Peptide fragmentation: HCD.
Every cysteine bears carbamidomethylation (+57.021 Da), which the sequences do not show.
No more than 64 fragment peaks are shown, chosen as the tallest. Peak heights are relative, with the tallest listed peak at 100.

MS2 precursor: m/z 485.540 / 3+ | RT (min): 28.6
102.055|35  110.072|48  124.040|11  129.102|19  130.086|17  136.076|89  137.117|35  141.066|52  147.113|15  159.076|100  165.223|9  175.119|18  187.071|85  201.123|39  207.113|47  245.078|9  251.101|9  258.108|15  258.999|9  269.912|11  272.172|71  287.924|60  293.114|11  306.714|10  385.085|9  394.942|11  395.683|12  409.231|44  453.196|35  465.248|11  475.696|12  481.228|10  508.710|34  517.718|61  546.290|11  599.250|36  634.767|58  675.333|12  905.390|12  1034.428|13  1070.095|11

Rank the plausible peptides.
GEAYEDDEHHPR
Certainty: 0.90
Runners-up: none

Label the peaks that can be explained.
a2 = 159.076 | imm Y = 136.076 | b2 = 187.071 | y2 = 272.172 | y8++ = 517.718 | y10++ = 634.767 | imm H = 110.072 | y3 = 409.231 | y9++ = 599.250 | imm E = 102.055 | y7++ = 453.196 | y8-H2O++ = 508.710 | y1 = 175.119 | b3 = 258.108 | y8 = 1034.428 | y5 = 675.333 | y6++ = 395.683 | y7 = 905.390 | y4 = 546.290 | int. YE = 293.114 | int. ED = 245.078

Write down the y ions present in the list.
y1, y2, y3, y4, y5, y6, y7, y8, y9 and y10.

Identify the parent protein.
DnaJ homolog subfamily A member 1 (DNAJA1, P31689), residues 378 to 389.

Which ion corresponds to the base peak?
It is a2 at m/z 159.076: the first 2 residues (GE), charge 1+, minus CO.

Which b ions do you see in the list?
b2 and b3.